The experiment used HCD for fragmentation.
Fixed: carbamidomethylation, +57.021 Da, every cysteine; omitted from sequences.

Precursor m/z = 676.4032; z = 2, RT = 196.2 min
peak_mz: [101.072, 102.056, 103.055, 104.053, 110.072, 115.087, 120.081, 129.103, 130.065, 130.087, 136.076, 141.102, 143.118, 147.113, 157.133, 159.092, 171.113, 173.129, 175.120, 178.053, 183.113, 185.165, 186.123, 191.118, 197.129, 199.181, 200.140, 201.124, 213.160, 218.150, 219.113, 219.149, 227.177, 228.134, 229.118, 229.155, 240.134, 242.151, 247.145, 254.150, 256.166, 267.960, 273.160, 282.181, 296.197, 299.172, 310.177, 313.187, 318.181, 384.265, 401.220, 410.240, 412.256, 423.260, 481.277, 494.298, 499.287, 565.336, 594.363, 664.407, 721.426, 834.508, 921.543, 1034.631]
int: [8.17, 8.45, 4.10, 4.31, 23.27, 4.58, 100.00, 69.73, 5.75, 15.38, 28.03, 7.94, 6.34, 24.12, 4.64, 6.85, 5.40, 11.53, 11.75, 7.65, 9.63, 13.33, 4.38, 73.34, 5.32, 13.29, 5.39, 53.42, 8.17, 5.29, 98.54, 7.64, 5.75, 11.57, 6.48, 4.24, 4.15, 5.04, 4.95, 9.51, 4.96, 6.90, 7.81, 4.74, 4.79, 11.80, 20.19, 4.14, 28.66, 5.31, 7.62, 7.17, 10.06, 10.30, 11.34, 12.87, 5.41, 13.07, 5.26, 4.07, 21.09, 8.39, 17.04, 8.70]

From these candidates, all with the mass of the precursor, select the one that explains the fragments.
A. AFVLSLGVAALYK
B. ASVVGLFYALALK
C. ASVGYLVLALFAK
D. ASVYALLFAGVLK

Select A (AFVLSLGVAALYK). The b and y ions that match come to 12 for A, 1 for B, 2 for C and 1 for D.

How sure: near certain
Peak identities: 120.081 is imm F, 129.103 is y1-H2O, 130.087 is y1-NH3, 136.076 is imm Y, 143.118 is int(LG-CO), 147.113 is y1, 171.113 is int(LG), 173.129 is int(LS-CO), 183.113 is int(LS-H2O), 185.165 is int(VL-CO), 191.118 is a2, 201.124 is int(LS), 213.160 is int(VL), 219.113 is b2, 219.149 is int(FV-CO), 228.134 is int(GVA), 242.151 is int(VAA), 247.145 is int(FV), 256.166 is int(AAL), 299.172 is int(GVAA), 310.177 is y2, 318.181 is b3, 423.260 is y3, 494.298 is y4, 565.336 is y5, 664.407 is y6, 721.426 is y7, 834.508 is y8, 921.543 is y9, 1034.631 is y10